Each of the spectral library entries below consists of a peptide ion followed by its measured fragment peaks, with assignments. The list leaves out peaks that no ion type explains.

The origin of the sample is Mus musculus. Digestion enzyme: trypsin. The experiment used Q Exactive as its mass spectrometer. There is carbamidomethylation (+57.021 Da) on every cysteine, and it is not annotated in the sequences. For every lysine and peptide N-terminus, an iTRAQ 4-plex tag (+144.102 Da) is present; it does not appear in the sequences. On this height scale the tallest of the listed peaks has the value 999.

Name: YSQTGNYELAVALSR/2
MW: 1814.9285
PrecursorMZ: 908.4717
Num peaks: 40
136.076 213 immonium Y
145.108 999 tag ion
158.092 202 y1-NH3
175.119 965 y1
245.124 262 y2-NH3
262.151 318 y2
280.178 365 a1
293.113 144 internal YE
308.172 912 b1
358.208 163 y3-NH3
375.234 272 y3
377.194 118 b2-H2O
395.205 187 b2
429.245 112 y4-NH3
446.272 499 y4
495.269 387 a3
505.252 266 b3-H2O
523.264 559 b3
545.341 195 y5
606.302 241 b4-H2O
616.377 442 y6
624.312 174 b4
681.333 159 b5
729.461 653 y7
795.377 474 b6
858.506 381 y8
899.959 147 p-NH3++
958.433 220 b7
1021.569 425 y9
1070.465 143 b8-NH3
1087.481 445 b8
1135.616 188 y10
1192.630 868 y11
1200.570 170 b9
1271.603 103 b10
1293.678 664 y12
1404.714 181 y13-NH3
1421.736 230 y13
1491.755 146 y14-NH3
1508.764 665 y14
Confidence: firm

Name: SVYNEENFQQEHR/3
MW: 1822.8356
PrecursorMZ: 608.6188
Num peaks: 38
101.071 83 immonium Q
102.055 421 immonium E
110.071 385 immonium H
120.081 999 immonium F
136.076 424 immonium Y
145.109 702 tag ion
158.092 114 y1-NH3
175.119 921 y1
204.146 84 a1
226.082 131 internal NE-H2O
232.141 479 b1
244.093 107 internal NE
276.135 92 y4-H2O++
294.167 86 y2-H2O
295.151 191 y2-NH3
303.215 219 a2
312.178 888 y2
313.199 107 b2-H2O
331.210 969 b2
340.659 93 y5-NH3++
423.210 88 y3-H2O
441.221 286 y3
466.279 430 a3
494.274 749 b3
551.266 147 y4-H2O
552.252 208 y4-NH3
569.278 606 y4
679.328 151 y5-H2O
680.312 354 y5-NH3
697.338 533 y5
709.366 170 a5
737.360 761 b5
844.407 345 y6
866.402 323 b6
941.423 120 y7-NH3
958.449 277 y7
963.421 77 b7-NH3
980.444 208 b7
Confidence: firm